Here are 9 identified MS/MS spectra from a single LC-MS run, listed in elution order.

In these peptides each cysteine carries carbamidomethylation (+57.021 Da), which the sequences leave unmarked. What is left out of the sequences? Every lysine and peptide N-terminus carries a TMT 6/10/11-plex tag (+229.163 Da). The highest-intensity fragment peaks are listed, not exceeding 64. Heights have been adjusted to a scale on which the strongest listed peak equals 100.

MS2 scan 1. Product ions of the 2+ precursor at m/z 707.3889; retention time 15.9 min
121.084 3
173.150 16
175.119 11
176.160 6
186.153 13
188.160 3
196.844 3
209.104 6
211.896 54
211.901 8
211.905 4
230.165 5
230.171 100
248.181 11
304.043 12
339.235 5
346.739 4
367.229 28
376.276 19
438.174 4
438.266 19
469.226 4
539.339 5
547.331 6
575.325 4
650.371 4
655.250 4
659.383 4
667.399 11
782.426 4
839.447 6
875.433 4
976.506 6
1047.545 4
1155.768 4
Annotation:
mz,ion
376.276,y1 +K
539.339,y2 +Y
667.399,y3 +Q
782.426,y4 +D
839.447,y5 +G
976.506,y6 +H
1047.545,y7 +A
367.229,b1 +H
438.266,b2 +A
575.325,b3 +H
875.433,b6 +GDQ
650.371,y3-NH3
339.235,a1
547.331,a3
438.174,int HGDQ
230.171,intact tag
Peptide: HAHGDQYK
ID confidence: secure, 99%
Theoretical neutral mass: 1412.7566 Da
Precursor error: +4.7 ppm
Order not shown by the fragments: none

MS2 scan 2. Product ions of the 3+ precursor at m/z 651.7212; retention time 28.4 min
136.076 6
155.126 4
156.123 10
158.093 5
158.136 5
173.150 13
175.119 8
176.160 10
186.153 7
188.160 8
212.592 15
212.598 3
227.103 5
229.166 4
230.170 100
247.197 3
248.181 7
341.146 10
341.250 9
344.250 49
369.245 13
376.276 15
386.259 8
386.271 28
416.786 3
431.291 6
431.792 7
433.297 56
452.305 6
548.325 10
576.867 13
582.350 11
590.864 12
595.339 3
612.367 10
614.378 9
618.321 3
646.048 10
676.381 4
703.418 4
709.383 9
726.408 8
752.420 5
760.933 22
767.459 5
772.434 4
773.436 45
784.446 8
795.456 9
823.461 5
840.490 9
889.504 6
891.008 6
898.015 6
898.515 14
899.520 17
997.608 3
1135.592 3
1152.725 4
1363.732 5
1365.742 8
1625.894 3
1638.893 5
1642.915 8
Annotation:
mz,ion
376.276,y1 +K
433.297,y2 +G
548.325,y3 +D
676.381,y4 +Q
773.436,y5 +P
614.378,y7^2+ +PK
784.446,y10^2+ +PEN
386.271,b1 +R
612.367,b3 +PE
726.408,b4 +N
823.461,b5 +P
590.864,b6^2+ +K
703.418,b8^2+ +PQ
760.933,b9^2+ +D
595.339,b3-NH3
709.383,b4-NH3
582.350,b6-NH3^2+
752.420,b9-NH3^2+
646.048,precursor-NH3^3+
341.146,int PEN
795.456,int PENPK
230.170,intact tag
Peptide: RPENPKPQDGK
ID confidence: secure, 99%
Theoretical neutral mass: 1952.1412 Da
Precursor error: +0.3 ppm
Order not shown by the fragments: P2-E3

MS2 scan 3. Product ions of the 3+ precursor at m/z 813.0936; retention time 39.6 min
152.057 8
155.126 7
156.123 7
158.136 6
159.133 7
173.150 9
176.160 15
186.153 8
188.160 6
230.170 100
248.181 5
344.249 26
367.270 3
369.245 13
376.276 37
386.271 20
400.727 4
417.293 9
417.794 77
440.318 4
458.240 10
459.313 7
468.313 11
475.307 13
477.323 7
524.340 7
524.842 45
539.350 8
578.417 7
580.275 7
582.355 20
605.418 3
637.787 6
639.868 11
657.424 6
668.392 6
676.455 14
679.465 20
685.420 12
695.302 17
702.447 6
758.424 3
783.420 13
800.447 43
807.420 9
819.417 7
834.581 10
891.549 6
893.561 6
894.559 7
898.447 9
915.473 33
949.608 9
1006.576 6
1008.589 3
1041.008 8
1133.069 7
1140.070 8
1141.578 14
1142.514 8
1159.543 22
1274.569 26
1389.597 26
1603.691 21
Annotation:
mz,ion
376.276,y1 +K
367.270,y2^2+ +K
834.581,y3 +T
417.794,y3^2+
949.608,y4 +D
475.307,y4^2+
524.842,y5^2+ +V
582.355,y6^2+ +D
639.868,y7^2+ +D
819.417,y10^2+ +DED
386.271,b1 +R
685.420,b4 +VAE
800.447,b5 +D
400.727,b5^2+
915.473,b6 +D
458.240,b6^2+
1159.543,b8 +ED
580.275,b8^2+
1274.569,b9 +D
637.787,b9^2+
1389.597,b10 +D
695.302,b10^2+
1603.691,b12 +VD
468.313,b2-NH3
539.350,b3-NH3
668.392,b4-NH3
783.420,b5-NH3
898.447,b6-NH3
1142.514,b8-NH3
657.424,a4
807.420,precursor-NH3^3+
459.313,int TK
230.170,intact tag
Peptide: RVAEDDEDDDVDTKK
ID confidence: secure, 99%
Theoretical neutral mass: 2436.2589 Da
Precursor error: +0.0 ppm
Order not shown by the fragments: V2-E4, E7-D8

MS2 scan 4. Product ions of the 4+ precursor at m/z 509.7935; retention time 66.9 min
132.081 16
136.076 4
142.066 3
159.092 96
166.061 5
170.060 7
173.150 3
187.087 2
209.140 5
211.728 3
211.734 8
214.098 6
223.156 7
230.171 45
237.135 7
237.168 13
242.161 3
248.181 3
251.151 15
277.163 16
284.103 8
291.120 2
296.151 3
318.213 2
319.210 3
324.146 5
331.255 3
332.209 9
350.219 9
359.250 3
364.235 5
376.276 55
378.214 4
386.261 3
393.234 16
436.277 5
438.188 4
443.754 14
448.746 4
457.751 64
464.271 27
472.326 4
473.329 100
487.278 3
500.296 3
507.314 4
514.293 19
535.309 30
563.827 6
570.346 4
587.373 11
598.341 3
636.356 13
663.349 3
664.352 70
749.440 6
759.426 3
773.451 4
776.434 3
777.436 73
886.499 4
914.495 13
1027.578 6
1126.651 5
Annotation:
mz,ion
376.276,y1 +K
473.329,y2 +P
237.168,y2^2+
587.373,y3 +N
773.451,y4 +W
393.234,b1 +Y
464.271,b2 +A
535.309,b3 +A
664.352,b4 +E
777.436,b5 +L
914.495,b6 +H
457.751,b6^2+
1027.578,b7 +L
514.293,b7^2+
1126.651,b8 +V
563.827,b8^2+
359.250,y1-NH3
570.346,y3-NH3
759.426,b5-H2O
448.746,b6-H2O^2+
436.277,a2
507.314,a3
636.356,a4
749.440,a5
886.499,a6
209.140,int VH-CO
223.156,int LH-CO
237.135,int VH
251.151,int LH
296.151,int HW-CO
324.146,int HW
350.219,int HLV
364.235,int LHL
438.188,int HWN
487.278,int HLVH
136.076,immonium Y
159.092,immonium W
230.171,intact tag
Peptide: YAAELHLVHWNPK
ID confidence: secure, 99%
Theoretical neutral mass: 2035.1409 Da
Precursor error: +2.0 ppm
Order not shown by the fragments: none

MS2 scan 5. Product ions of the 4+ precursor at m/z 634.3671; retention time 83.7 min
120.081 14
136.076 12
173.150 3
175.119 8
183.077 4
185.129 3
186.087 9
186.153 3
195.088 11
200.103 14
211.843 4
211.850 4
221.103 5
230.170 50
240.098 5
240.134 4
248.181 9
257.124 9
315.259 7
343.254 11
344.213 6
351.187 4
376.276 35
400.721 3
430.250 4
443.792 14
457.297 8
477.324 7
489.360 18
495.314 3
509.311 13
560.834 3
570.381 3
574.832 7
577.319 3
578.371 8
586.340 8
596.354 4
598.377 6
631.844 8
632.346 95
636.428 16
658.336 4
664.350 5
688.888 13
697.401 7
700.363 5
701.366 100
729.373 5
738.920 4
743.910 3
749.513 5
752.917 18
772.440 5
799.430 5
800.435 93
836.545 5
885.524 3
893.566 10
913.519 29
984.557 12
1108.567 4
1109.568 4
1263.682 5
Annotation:
mz,ion
376.276,y1 +K
489.360,y2 +L
636.428,y3 +F
749.513,y4 +L
836.545,y5 +S
893.566,y6 +G
344.213,y7^3+ +H
343.254,b1 +L
443.792,b4^2+ +KGE
509.311,b5^2+ +M
574.832,b6^2+ +M
1263.682,b7 +D
632.346,b7^2+
688.888,b8^2+ +L
752.917,b9^2+ +Q
743.910,b9-H2O^2+
315.259,a1
120.081,immonium F
230.170,intact tag
Peptide: LKGEMMDLQHGSLFLK
ID confidence: secure, 99%
Theoretical neutral mass: 2533.4369 Da
Precursor error: +0.9 ppm
Order not shown by the fragments: K2-E4

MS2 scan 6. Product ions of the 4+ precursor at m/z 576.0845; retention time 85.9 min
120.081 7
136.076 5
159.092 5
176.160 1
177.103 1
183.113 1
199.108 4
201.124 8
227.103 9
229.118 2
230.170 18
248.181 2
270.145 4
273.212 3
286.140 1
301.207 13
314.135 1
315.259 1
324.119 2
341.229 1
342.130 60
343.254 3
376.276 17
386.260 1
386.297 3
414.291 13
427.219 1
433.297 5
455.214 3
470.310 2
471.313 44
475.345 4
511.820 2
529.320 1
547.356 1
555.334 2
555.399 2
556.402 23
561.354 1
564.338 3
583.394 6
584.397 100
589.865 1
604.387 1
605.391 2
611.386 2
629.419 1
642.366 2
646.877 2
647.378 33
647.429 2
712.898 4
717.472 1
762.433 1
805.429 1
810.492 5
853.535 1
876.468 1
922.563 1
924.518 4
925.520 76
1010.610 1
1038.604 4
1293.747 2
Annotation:
mz,ion
376.276,y1 +K
475.345,y2 +V
647.429,y4 +AT
343.254,b1 +L
511.820,b8^2+
561.354,b9^2+ +V
589.865,b10^2+ +G
1293.747,b11 +D
647.378,b11^2+
712.898,b12^2+ +M
762.433,b13^2+ +V
629.419,y4-H2O
315.259,a1
230.170,intact tag
Peptide: LNRLPAAGVGDMVMATVK
ID confidence: probable, 90%
Theoretical neutral mass: 2300.3114 Da
Precursor error: -1.1 ppm
Order not shown by the fragments: N2-G8, A15-T16

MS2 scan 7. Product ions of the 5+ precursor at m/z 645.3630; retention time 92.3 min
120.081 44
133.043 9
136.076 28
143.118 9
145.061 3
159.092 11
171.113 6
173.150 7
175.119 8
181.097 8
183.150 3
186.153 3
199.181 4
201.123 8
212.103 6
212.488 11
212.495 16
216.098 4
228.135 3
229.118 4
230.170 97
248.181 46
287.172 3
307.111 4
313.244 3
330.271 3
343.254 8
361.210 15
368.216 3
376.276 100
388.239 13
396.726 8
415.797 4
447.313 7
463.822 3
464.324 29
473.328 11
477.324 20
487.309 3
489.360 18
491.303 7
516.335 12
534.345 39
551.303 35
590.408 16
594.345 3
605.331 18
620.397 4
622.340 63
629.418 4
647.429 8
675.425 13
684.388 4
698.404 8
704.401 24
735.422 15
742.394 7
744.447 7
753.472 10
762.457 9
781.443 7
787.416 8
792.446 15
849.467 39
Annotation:
mz,ion
376.276,y1 +K
477.324,y2 +T
534.345,y3 +G
647.429,y4 +L
762.457,y5 +D
388.239,b2 +SA
551.303,b3 +Y
622.340,b4 +A
735.422,b5 +L
792.446,b6 +G
849.467,b7 +G
516.335,y3-H2O
629.418,y4-H2O
744.447,y5-H2O
594.345,a4
143.118,int LG-CO
145.061,int GS
171.113,int LG
201.123,int ID-CO
212.103,int PN
228.135,int LGG
229.118,int ID
487.309,int KE
698.404,int PNKE
133.043,immonium C(cam)
136.076,immonium Y
230.170,intact tag
Peptide: SAYALGGLGSGICPNKETLIDLGTK
ID confidence: probable, 90%
Theoretical neutral mass: 3221.7938 Da
Precursor error: -4.7 ppm
Order not shown by the fragments: S1-A2, L8-I20

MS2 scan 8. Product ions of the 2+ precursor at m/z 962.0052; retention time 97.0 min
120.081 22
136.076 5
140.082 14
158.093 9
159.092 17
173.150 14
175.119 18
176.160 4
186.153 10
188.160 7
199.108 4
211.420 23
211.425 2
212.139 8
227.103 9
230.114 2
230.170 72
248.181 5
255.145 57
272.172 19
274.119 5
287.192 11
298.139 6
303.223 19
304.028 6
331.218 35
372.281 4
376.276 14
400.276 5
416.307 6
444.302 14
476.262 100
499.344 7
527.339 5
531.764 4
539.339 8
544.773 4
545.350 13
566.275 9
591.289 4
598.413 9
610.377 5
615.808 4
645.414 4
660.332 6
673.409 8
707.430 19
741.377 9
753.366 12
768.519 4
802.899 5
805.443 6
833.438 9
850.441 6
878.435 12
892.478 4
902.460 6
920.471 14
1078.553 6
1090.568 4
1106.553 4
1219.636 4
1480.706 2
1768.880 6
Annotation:
mz,ion
175.119,y1 +R
272.172,y2 +P
476.262,y4 +GF
591.289,y5 +D
1090.568,y9
331.218,b1 +T
444.302,b2 +L
545.350,b3 +T
673.409,b4 +Q
833.438,b5 +C
920.471,b6 +S
1106.553,b7 +W
1219.636,b8 +L
158.093,y1-NH3
255.145,y2-NH3
527.339,b3-H2O
902.460,b6-H2O
303.223,a1
416.307,a2
645.414,a4
805.443,a5
892.478,a6
1078.553,a7
230.114,int TQ
274.119,int SW
120.081,immonium F
159.092,immonium W
230.170,intact tag
Peptide: TLTQCSWLLDGFPR
ID confidence: secure, 99%
Theoretical neutral mass: 1921.9923 Da
Precursor error: +1.8 ppm
Order not shown by the fragments: G11-F12

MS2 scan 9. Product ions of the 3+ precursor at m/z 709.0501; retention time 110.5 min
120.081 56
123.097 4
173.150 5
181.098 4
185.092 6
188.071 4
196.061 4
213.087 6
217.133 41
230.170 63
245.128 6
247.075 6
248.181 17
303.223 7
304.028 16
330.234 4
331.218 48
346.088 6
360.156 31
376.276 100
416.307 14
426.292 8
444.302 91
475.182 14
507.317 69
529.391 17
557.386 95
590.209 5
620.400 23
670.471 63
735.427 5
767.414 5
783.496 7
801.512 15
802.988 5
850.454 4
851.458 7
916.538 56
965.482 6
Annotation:
mz,ion
376.276,y1 +K
507.317,y2 +M
620.400,y3 +L
735.427,y4 +D
850.454,y5 +D
965.482,y6 +D
331.218,b1 +T
444.302,b2 +I
557.386,b3 +I
670.471,b4 +L
801.512,b5 +M
916.538,b6 +D
426.292,b2-H2O
783.496,b5-H2O
303.223,a1
416.307,a2
529.391,a3
185.092,int DP-CO
213.087,int DP
217.133,int PF-CO
245.128,int PF
247.075,int MD
346.088,int DDD
360.156,int LMD
475.182,int DPFD
590.209,int PFDDD
120.081,immonium F
230.170,intact tag
Peptide: TIILMDPFDDDLMK
ID confidence: secure, 99%
Theoretical neutral mass: 2124.1252 Da
Precursor error: +1.5 ppm
Order not shown by the fragments: P7-F8

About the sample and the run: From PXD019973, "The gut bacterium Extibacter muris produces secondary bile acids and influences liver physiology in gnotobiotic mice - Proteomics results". The biological material was derived from Mus musculus. Mice were colonized from birth with the minimal microbiota Oligo-MM with or without Extibacter muris and fed a low-fat or high-fat diet for eight weeks. Liver proteomes were measured by TMT-labelled untargeted proteomics to assess the effect of E. muris colonization. The sample: material: liver. Enzymatic digestion was performed using trypsin. The data come from Q Exactive HF.